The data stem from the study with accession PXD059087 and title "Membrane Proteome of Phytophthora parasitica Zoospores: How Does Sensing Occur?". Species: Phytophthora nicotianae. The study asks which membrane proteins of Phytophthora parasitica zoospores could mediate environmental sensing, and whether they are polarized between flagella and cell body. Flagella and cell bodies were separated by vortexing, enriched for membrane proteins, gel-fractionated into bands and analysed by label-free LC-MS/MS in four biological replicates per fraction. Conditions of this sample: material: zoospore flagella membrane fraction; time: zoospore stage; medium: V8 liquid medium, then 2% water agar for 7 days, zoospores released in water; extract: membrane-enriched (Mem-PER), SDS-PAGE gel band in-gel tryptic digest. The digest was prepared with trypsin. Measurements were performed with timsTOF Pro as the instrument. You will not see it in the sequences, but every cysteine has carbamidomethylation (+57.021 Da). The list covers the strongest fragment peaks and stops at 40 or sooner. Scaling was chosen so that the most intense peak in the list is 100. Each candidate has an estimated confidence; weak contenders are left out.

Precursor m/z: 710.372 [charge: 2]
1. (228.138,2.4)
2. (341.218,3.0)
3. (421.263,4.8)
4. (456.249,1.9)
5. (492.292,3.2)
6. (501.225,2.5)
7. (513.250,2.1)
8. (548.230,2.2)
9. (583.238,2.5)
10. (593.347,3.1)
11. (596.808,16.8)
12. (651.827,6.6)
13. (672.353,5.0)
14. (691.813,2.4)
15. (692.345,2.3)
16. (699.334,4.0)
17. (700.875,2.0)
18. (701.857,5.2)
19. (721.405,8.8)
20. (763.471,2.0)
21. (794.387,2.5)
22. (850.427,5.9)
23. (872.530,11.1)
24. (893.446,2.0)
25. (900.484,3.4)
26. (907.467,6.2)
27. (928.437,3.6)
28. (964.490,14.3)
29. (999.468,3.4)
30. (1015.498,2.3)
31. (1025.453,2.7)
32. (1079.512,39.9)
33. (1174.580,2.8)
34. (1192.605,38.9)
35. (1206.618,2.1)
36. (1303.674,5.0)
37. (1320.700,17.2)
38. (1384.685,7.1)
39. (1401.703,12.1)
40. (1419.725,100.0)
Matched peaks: y3 +FVR = 421.26 | y4 +A = 492.29 | y5 +T = 593.35 | y6 +Q = 721.41 | y7 +E = 850.43 | y8 +G = 907.47 | y9 +G = 964.49 | y10 +N[Deamidated] = 1079.51 | y11 +L = 1192.61 | y11 2+ = 596.81 | b2 +VQ = 228.14 | b3 +L = 341.22 | b4 +N[Deamidated] = 456.25 | b7 +GGE = 699.33 | b9 +QT = 928.44 | b10 +A = 999.47 | y11-H2O = 1174.58 | y12-H2O 2+ = 651.83 | precursor-NH3 2+ = 701.86 | precursor = 1419.73
Shortlist:
1. VQLN[Deamidated]GGEQTAFVR - 99%
Molecular formula: C61H98N18O21
Backbone bonds with an ion: 9 of 12
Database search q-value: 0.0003
Order not fixed by the main ion series: V1-Q2, F11-R13